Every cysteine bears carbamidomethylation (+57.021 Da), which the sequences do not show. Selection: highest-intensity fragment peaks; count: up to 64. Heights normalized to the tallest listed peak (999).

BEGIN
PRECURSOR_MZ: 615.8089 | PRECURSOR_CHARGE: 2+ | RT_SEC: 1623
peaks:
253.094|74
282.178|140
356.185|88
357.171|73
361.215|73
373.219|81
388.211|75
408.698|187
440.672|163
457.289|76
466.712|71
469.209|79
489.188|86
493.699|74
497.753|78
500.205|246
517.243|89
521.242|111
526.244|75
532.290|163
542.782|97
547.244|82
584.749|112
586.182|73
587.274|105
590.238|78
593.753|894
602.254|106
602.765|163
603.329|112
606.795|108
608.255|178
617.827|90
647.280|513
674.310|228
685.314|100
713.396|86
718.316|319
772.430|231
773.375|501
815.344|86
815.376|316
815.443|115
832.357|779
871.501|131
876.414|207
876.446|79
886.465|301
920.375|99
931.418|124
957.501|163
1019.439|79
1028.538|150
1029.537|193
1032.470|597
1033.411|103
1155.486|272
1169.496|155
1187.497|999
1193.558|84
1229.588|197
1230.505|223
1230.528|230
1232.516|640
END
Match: VVTVNAFGSHAE
Reliability: 99%
Alternatives: none close
Chemical formula: C54H83N15O18 | Precursor mass error: -0.7 ppm | Explained intensity: 24% | Bonds covered: 6 of 11 | Protein match: Quinone oxidoreductase (CCNA_01640, A0A0H3C737) | Taxon: Caulobacter vibrioides | Neutral mass: 1229.603 Da | Order not shown by the fragments: G8-E12
Assignments: {"500.21": "y5", "647.28": "y6", "718.32": "y7", "832.36": "y8", "931.42": "y9", "1032.47": "y10", "815.34": "y8-NH3", "282.18": "b3-H2O", "713.40": "b7-H2O", "497.75": "b10-H2O++", "606.80": "p-H2O++"}

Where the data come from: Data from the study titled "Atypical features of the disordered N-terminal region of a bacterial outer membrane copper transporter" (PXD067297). Sampled organism(s): Caulobacter vibrioides NA1000. Recorded for this sample: strain: NA1000; medium: PYE. enzyme=trypsin. Measured on timsTOF Pro.